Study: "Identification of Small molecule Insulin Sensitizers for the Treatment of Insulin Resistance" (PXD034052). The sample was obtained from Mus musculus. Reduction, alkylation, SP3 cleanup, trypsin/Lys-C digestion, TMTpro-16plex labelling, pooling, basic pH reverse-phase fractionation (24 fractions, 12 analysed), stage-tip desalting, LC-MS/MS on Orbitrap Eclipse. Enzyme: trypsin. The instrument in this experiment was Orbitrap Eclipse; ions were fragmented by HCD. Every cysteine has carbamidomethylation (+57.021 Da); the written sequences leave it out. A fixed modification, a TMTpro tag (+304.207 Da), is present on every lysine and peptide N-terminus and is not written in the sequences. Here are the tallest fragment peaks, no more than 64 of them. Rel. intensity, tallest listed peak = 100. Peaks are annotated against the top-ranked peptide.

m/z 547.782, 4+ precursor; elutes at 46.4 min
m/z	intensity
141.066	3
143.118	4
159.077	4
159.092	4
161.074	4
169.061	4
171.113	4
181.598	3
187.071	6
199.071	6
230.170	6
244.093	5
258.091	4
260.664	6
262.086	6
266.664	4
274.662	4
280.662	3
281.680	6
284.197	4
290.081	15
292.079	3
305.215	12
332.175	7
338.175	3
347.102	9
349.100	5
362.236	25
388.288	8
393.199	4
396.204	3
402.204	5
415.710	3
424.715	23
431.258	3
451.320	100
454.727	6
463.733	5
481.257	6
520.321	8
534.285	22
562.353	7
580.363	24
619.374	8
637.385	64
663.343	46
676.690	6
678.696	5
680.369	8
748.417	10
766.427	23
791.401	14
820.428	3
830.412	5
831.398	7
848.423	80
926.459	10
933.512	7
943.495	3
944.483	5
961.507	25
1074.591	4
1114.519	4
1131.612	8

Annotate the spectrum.
  451.320 y(1)+
  848.423 b(5)+
  637.385 y(3)+
  663.343 b(3)+
  961.507 b(6)+
  362.236 b(1)+
  580.363 y(2)+
  766.427 y(4)+
  290.081 int(CE)
  791.401 b(4)+
  305.215 intact tag
  748.417 y(4)-H2O+
  926.459 y(5)+
  347.102 int(CEG)
  520.321 a(2)+
  619.374 y(3)-H2O+
  1131.612 b(8)+
  562.353 y(2)-H2O+
  831.398 b(5)-NH3+
  933.512 a(6)+
  262.086 int(CE-CO)
  281.680 y(2)-H2O++
  187.071 int(EG)
  454.727 y(5)-H2O++
  349.100 int(GMC)
  944.483 b(6)-NH3+
  244.093 int(DQ)
  463.733 y(5)++
  830.412 b(5)-H2O+
  159.077 int(EG-CO)
  284.197 int(GLL)
  143.118 int(GL-CO)
  171.113 int(GL)
  1074.591 b(7)+
  1114.519 y(7)+
  159.092 immonium W
  169.061 int(EG-H2O)
  292.079 int(MC)
  943.495 b(6)-H2O+
  820.428 a(5)+

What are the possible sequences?
GWDQGLLGMCEGEK
Match probability: 99%
Other contenders: n/a

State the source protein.
Peptidyl-prolyl cis-trans isomerase FKBP2 (Fkbp2, P45878), residues 86 to 99.

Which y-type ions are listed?
y1, y2, y3, y4, y5 and y7.

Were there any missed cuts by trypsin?
No.